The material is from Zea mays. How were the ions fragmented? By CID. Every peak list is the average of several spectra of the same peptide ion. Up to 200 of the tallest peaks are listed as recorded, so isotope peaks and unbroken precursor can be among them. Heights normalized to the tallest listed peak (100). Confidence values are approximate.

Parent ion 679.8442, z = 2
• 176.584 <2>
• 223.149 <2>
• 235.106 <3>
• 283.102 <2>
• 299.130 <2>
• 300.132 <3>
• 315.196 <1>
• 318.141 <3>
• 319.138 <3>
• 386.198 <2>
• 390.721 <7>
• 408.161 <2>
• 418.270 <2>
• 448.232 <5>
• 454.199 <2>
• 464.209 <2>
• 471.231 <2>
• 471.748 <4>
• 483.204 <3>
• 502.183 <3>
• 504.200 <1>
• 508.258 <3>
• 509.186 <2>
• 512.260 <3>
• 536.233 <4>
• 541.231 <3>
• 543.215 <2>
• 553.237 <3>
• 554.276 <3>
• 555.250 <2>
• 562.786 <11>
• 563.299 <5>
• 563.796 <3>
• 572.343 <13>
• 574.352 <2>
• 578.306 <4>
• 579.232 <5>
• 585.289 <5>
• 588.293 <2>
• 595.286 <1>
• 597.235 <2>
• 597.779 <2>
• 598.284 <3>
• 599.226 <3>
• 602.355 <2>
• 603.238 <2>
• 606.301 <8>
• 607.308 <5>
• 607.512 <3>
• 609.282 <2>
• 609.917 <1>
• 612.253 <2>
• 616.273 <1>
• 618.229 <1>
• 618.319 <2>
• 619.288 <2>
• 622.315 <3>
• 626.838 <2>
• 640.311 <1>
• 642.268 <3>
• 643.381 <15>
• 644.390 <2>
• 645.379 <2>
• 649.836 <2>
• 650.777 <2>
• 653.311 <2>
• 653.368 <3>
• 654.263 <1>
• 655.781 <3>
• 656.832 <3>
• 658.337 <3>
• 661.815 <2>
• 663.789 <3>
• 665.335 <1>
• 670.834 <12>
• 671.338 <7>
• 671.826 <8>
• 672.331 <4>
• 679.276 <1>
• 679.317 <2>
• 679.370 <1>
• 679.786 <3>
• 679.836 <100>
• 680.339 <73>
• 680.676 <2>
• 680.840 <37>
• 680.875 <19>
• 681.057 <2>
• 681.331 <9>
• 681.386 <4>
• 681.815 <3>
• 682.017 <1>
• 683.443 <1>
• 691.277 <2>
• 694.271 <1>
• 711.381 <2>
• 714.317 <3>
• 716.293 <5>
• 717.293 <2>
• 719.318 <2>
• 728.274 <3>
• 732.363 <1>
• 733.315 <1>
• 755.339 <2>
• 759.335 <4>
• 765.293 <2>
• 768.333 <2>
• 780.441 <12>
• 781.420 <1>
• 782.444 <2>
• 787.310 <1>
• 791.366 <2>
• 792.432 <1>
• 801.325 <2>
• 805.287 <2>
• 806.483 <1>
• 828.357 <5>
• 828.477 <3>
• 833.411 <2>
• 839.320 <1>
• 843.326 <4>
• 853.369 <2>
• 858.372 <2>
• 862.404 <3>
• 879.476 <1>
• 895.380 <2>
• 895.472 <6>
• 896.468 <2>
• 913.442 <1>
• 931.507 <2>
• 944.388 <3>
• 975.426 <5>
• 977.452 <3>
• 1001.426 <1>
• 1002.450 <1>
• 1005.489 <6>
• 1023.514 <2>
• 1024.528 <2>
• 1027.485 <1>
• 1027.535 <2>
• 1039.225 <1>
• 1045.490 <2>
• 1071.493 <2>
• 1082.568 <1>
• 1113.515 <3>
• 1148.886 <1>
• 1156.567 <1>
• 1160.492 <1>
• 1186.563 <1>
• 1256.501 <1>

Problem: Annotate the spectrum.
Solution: y6 at 572.34, y7 at 643.38, y8 at 780.44, y8 2+ at 390.72, y9 at 895.47, y9 2+ at 448.23, y10 at 1023.51, y10 2+ at 512.26, y11 2+ at 562.79, y12 2+ at 606.30, b2 at 235.11, b4 at 464.21, b5 at 579.23, b6 at 716.29, b7 at 787.31, b8 at 858.37, b11 at 1113.52, y10-H2O at 1005.49, y11-NH3 2+ at 554.28, y12-NH3 2+ at 597.78, b3-H2O at 318.14, a7 at 759.34, precursor-H2O 2+ at 670.83, precursor 2+ at 679.84, y12-NH3 2+ isotope at 598.28, y7 isotope at 644.39, precursor-H2O 2+ isotope at 671.34, precursor 2+ isotope at 680.34, precursor 2+ 2nd isotope at 680.84, precursor 2+ 3rd isotope at 681.33, b6 isotope at 717.29, y9 isotope at 896.47, y10 isotope at 1024.53

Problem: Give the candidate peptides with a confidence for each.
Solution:
- FSTQDHAAAAIAR (99%)